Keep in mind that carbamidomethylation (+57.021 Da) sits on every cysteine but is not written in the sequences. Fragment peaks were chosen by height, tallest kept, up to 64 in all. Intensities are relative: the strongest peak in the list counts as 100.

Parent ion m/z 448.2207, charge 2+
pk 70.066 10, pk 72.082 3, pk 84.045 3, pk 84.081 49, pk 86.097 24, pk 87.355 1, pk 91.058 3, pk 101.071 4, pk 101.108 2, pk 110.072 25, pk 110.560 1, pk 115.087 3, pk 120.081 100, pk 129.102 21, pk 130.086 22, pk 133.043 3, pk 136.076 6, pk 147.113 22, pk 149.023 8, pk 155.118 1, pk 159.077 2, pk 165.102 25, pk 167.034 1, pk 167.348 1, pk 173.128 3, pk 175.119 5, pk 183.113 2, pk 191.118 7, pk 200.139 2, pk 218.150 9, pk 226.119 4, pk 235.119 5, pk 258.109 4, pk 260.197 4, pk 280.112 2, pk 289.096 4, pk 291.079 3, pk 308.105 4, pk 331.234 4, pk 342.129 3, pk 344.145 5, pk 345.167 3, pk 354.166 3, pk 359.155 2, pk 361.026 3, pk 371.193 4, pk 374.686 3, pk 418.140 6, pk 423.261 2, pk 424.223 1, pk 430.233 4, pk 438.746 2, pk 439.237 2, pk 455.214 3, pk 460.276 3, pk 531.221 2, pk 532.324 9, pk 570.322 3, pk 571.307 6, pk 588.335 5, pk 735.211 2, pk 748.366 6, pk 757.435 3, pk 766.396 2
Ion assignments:
120.081 Imm-F
84.081 Imm-K-NH3
86.097 Imm-L/I
147.113 y1
130.086 y1-NH3
129.102 y1-H2O
218.150 y2
748.366 y6
418.140 internal CQE
571.307 y5-NH3
588.335 y5
258.109 internal QE
101.071 Imm-Q
289.096 internal CQ
331.234 y3
371.193 internal QEL
308.105 b2
570.322 y5-H2O
133.043 Imm-C(cam)
460.276 y4
84.045 Imm-E-H2O
374.686 y6++
200.139 y2-H2O
101.108 Imm-K
280.112 a2
531.221 internal CQEL
Top hit: FCQELAK - very strong, 99%
Error: -0.1 ppm; Bonds covered: 6 of 6; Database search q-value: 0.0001; Source protein: Beta-ureidopropionase (UPB1, A0A671XIF1); Species: Sparus aurata; Observed mass: 894.427 Da; Residues whose order the peaks leave open: none

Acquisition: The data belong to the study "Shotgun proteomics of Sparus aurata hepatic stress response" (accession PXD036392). The sample originates from Sparus aurata. Sample conditions: material: liver; trial: net handling; time: 45 days. The enzyme used for digestion was trypsin. The mass spectrometer used for acquisition was Q Exactive.